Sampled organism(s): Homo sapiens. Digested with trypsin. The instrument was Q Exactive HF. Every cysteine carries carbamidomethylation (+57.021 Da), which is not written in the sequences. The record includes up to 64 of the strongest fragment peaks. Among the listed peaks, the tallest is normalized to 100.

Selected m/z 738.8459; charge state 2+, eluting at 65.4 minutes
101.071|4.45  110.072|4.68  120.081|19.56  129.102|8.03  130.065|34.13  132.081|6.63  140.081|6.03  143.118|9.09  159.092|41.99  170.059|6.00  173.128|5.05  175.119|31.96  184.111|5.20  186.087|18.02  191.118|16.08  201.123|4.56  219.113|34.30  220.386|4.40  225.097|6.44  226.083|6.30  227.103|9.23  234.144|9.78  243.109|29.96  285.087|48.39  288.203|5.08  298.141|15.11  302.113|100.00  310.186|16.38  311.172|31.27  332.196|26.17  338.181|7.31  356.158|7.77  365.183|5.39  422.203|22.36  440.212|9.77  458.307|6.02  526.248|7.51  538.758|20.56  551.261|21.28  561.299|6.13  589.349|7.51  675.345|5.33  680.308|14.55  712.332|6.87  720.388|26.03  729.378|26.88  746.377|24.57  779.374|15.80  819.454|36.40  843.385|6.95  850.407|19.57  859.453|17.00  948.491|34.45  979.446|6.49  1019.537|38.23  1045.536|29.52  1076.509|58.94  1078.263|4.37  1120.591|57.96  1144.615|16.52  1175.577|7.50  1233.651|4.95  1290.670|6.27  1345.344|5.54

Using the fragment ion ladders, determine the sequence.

The precursor is at m/z 738.8459, its charge is 2+, and its neutral mass is 1475.677 Da.

From a start of water plus a proton (19.018), the y ions read from the C-terminal end:
y2 234.144: +215.126 = possibly K + S
y3 365.183: +131.039 = M
y4 551.261: +186.078 = W
y5 680.308: +129.047 = E
y6 779.374: +99.066 = V
y7 850.407: +71.033 = A
y8 979.446: +129.039 = E
y9 1076.509: +97.063 = P
y10 1175.577: +99.068 = V
What is left from the last y ion to MH+: 301.11 = possibly D + W

Partial sequence: [301.11]VPEAVEWM[215.126].

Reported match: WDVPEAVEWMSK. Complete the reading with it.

301.11 = WD (calculated 301.106)
215.126 = SK (calculated 215.127)
Its calculated mass is 1475.676 Da, and the precursor gives 1475.677.

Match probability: 99%
Ion assignments:
* 302.113 = b2
* 1076.509 = y9
* 159.092 = immonium W
* 551.261 = y4
* 538.758 = y9++
* 850.407 = y7
* 779.374 = y6
* 298.141 = int(PEA)
* 680.308 = y5
* 234.144 = y2
* 129.102 = y1-H2O
* 526.248 = int(PEAVE)
* 1175.577 = y10
* 712.332 = int(PEAVEW)
* 979.446 = y8
* 365.183 = y3